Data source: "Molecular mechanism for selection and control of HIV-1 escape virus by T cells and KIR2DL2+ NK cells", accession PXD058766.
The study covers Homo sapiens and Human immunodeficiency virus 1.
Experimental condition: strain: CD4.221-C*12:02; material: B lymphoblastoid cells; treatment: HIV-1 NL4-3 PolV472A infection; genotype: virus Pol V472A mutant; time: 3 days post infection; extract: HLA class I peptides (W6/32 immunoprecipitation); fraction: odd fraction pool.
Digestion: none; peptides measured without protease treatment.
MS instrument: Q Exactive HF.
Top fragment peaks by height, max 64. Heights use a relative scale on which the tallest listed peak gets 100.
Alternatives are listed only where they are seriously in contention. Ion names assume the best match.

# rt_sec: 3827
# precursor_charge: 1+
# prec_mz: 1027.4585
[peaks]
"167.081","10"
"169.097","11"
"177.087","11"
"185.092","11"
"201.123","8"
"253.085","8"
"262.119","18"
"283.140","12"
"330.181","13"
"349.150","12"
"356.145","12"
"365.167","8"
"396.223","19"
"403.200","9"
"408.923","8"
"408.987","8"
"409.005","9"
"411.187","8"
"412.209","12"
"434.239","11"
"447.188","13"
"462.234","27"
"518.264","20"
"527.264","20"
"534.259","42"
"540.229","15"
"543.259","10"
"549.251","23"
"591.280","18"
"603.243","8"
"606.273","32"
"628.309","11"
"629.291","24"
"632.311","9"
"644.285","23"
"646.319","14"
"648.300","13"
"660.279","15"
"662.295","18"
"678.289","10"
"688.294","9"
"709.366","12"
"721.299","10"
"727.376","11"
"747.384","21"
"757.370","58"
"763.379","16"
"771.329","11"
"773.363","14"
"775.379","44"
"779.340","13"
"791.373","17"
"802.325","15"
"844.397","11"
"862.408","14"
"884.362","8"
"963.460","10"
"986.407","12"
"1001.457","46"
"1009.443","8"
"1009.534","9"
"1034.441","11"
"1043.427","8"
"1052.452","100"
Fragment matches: 253.085 is y2+, 534.259 is y5+, 591.280 is y6+, 648.300 is y7+, 779.340 is y8+, 662.295 is b7+, 775.379 is b8+, 862.408 is b9+, 644.285 is b7-H2O+, 757.370 is b8-H2O+, 844.397 is b9-H2O+, 747.384 is a8+, 963.460 is p-CH4SO+, 1009.443 is p-H2O+, 283.140 is int. GGPA
Candidate sequences:
- FTMGGPAISM(ox), high, 99%
Modified residues: oxidation on M10 | Chemical formula: C44H70N10O14S2 | Theoretical neutral mass: 1026.4514 Da | Explained intensity: 29% | Cleavages seen: 7 of 9 | From protein: Histone-arginine methyltransferase CARM1 (CARM1, Q86X55) | Position in protein: 584-593 | Protein's organism: Homo sapiens | Neutral mass: 1026.451 Da